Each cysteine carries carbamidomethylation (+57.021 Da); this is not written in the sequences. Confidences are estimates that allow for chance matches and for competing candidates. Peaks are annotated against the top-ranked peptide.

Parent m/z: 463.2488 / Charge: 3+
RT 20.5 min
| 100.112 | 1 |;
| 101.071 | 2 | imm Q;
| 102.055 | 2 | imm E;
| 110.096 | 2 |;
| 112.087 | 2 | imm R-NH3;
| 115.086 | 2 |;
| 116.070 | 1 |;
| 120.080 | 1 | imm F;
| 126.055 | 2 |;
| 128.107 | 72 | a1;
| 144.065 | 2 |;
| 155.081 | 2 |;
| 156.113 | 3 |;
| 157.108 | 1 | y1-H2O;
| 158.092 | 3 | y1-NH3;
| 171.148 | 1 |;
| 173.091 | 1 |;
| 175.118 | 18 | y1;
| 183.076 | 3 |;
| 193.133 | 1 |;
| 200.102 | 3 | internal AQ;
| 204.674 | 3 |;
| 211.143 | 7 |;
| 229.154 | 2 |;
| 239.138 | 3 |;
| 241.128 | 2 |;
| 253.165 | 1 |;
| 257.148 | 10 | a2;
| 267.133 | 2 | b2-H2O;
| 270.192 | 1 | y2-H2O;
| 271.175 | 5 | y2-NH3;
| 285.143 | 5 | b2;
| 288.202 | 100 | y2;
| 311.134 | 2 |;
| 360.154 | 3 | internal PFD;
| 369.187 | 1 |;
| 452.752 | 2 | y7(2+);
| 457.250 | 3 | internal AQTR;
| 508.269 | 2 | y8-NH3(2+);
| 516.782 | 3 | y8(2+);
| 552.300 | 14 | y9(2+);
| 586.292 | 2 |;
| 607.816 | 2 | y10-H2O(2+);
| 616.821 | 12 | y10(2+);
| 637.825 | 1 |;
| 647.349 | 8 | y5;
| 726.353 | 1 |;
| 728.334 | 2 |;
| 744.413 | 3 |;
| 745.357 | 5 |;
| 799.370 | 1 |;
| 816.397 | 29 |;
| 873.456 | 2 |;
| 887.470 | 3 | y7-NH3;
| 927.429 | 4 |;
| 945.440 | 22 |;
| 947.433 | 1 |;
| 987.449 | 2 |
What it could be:
1) (+42.01)-LEAQTRPFDIR, good, 90%
Calculated monoisotopic mass: 1386.7256 Da
Mass error: -0.7 ppm
Intensity explained: 71%
Bond coverage: 7 of 10
Protein match: Myosin-6 (Myh6, Q02566)
Location: 24-34
Order taken from the database: T5-R6, P7-D9

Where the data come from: Taxon: Mus musculus. Sample conditions: genotype: wild type; treatment: anti-MCCA antibody pull-down. The peptides result from digestion with trypsin. The instrument was Q Exactive, and the fragmentation method was HCD.